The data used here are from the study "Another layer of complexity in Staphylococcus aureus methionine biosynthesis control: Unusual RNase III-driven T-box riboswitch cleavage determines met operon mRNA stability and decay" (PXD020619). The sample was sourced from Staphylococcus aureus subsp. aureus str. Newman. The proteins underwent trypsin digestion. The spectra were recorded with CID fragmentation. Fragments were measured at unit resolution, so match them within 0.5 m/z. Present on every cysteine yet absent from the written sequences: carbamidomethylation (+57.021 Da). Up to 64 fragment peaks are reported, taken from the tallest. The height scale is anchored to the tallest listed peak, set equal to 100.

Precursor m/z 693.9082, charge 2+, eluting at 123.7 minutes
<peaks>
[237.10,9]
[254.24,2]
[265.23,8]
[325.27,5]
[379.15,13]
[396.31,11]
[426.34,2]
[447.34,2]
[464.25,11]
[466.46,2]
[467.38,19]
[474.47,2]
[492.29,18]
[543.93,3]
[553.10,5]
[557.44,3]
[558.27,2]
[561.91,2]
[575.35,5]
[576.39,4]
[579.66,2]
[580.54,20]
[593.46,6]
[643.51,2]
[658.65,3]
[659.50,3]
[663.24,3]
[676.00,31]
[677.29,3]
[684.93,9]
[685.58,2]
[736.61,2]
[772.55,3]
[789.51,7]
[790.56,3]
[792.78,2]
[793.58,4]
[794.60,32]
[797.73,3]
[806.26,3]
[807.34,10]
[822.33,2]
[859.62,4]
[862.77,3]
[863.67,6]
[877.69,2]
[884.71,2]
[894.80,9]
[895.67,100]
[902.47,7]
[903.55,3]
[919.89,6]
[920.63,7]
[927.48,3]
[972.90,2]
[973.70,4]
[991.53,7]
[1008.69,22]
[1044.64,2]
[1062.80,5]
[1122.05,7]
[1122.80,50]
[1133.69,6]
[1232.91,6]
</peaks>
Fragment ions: 254.24 = y2, 325.27 = y3, 396.31 = y4, 467.38 = y5, 580.54 = y6, 794.60 = y8, 895.67 = y9, 1008.69 = y10, 1122.80 = y11, 643.51 = y12++, 265.23 = b2, 379.15 = b3, 492.29 = b4, 593.46 = b5, 807.34 = b7, 920.63 = b8, 991.53 = b9, 1062.80 = b10, 1133.69 = b11, 877.69 = y9-H2O, 575.35 = b5-H2O, 789.51 = b7-H2O, 902.47 = b8-H2O, 973.70 = b9-H2O, 1044.64 = b10-H2O, 237.10 = a2, 464.25 = a4, 684.93 = p-H2O++
Top hit: TYNITTLLAAAVK[Label:13C(6)15N(2)] [99%]
Formula: C57[13C]6H107N13[15N]2O19 | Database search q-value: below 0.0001